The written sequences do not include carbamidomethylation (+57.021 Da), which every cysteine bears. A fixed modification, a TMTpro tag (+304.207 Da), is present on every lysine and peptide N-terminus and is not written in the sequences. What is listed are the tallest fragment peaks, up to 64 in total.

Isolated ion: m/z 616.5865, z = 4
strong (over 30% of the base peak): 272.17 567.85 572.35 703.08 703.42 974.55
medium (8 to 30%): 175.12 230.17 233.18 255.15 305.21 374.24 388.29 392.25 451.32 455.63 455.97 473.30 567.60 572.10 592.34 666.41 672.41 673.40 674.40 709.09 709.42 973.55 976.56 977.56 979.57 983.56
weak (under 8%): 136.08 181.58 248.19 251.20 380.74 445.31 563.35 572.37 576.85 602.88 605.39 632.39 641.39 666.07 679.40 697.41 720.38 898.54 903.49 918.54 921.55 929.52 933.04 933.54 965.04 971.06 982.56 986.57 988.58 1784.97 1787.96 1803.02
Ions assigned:
y1 175.12
y2-NH3 255.15
y2 272.17
intact tag 305.21
y6+++ 455.63
y6+++ isotope 455.97
b2-H3PO4 473.30
b3-H3PO4 572.37
Sequences that fit:
  S[Phospho]VVS[Phospho]FDKVKEPR (prob. 0.90)
Mods: phosphorylation on S1 and phosphorylation on S4
Molecular formula: C86[13C]21H180N20[15N]6O34P2
Share of listed intensity explained: 21%
Bonds covered: 3 of 11
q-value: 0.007
Source protein: Scaffold attachment factor B1 (SAFB, Q15424)
Protein's organism: Homo sapiens
Neutral mass: 2462.317 Da

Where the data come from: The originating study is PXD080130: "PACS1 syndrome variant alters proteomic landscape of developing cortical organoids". The sample under study is from Homo sapiens. Protein digestion was performed with trypsin. Instrument = Orbitrap Fusion Lumos; fragmentation = HCD.